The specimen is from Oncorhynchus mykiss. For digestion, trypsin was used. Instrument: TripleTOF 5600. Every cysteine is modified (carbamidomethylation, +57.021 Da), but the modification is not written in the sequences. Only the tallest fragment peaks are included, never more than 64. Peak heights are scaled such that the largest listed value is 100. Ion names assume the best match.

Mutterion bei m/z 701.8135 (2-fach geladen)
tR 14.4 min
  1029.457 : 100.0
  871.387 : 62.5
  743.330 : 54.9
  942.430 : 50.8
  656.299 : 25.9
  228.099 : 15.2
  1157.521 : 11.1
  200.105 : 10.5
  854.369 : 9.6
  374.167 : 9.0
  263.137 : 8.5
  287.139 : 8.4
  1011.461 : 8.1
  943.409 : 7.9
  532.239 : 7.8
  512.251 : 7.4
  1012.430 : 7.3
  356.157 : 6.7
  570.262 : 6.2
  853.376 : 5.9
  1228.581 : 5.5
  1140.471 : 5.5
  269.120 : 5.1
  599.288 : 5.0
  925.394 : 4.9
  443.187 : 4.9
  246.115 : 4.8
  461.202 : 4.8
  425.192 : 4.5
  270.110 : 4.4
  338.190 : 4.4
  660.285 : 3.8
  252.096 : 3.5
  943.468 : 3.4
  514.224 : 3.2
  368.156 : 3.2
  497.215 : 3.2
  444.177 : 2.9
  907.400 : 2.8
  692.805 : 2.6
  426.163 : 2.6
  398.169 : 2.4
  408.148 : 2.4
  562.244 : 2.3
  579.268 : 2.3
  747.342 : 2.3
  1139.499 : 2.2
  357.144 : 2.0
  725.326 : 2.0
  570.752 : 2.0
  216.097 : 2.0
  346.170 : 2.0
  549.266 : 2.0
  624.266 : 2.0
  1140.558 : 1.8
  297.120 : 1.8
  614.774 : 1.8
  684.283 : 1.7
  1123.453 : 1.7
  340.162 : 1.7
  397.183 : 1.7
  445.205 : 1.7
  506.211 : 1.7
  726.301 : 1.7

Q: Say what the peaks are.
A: internal-AQ 200.105, internal-QS 216.097, b3-H2O 228.099, a4 346.170, b4-H2O 356.157, b4-NH3 357.144, b4 374.167, b5-H2O 443.187, b5-NH3 444.177, b5 461.202, y4 512.251, b6-H2O 514.224, b6 532.239, y11-H2O++ 570.262, y11-NH3++ 570.752, y11++ 579.268, y5 599.288, y12++ 614.774, y6 656.299, b7 660.285, precursor-H2O++ 692.805, y7-H2O 725.326, y7-NH3 726.301, y7 743.330, y8-H2O 853.376, y8-NH3 854.369, y8 871.387, y9-NH3 925.394, y9 942.430, y10-H2O 1011.461, y10-NH3 1012.430, y10 1029.457, y11-H2O 1139.499, y11-NH3 1140.471, y11 1157.521

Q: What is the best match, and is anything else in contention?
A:
#1 SSAQSAQSGSSSYR (prob. 99%)

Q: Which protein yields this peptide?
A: IF rod domain-containing protein (LOC110527484, A0A8L0DN32), residues 6 to 19; the same sequence is also encoded elsewhere (other genes: 4).

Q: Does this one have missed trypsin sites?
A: Missed cleavages: none.